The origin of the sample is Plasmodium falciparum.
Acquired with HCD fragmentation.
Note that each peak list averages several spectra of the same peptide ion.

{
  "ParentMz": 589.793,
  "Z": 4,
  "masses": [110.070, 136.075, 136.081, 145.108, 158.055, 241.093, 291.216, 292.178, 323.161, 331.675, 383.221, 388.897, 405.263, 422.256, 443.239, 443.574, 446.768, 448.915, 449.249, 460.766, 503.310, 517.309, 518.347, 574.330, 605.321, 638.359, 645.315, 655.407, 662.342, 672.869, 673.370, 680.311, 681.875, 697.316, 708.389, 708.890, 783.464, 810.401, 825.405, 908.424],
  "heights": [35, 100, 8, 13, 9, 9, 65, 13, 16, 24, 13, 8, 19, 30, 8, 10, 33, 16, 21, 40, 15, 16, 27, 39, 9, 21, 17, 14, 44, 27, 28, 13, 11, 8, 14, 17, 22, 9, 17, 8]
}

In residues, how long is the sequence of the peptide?
17 residues in total.

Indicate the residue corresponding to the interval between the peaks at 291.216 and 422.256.
Gap: 131.040 | Match: methionine (M) | Residue mass: 131.040

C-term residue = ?
K = lysine.

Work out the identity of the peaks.
y(1) +K[+144.1021] 291.216; y(2) +M 422.256; b(1) +[+144.1021]-F 292.178; b(2) +I 405.263; b(3) +L 518.347; b(4) +H 655.407; b(5) +Q 783.464; b(6)²⁺ +H 460.766; b(7)²⁺ +I 517.309; b(8)²⁺ +N 574.330; b(8)³⁺ 383.221; b(9)²⁺ +Q 638.359; b(10)²⁺ +S 681.875; y(4)-H3PO4 605.321; y(5)-H3PO4 662.342; y(5)-H3PO4²⁺ 331.675; y(6)-H3PO4 825.405; b(10)-H2O²⁺ 672.869; b(11)-H2O²⁺ 708.389; H immonium 110.070; Y immonium 136.075; cleaved tag 145.108; b(10)-H2O²⁺ iso1 673.370; b(11)-H2O²⁺ iso1 708.890

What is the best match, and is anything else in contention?
[+144.1021]-FILHQHINQSAYGS[+79.9663]NMK[+144.1021] (prob. 0.99)

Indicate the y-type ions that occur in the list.
y1 and y2.

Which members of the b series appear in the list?
b1, b2, b3, b4, b5, b6, b7, b8, b9 and b10.

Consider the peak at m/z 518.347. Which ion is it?
m/z 518.347: b(3), the first 3 residues (FIL), charge 1+.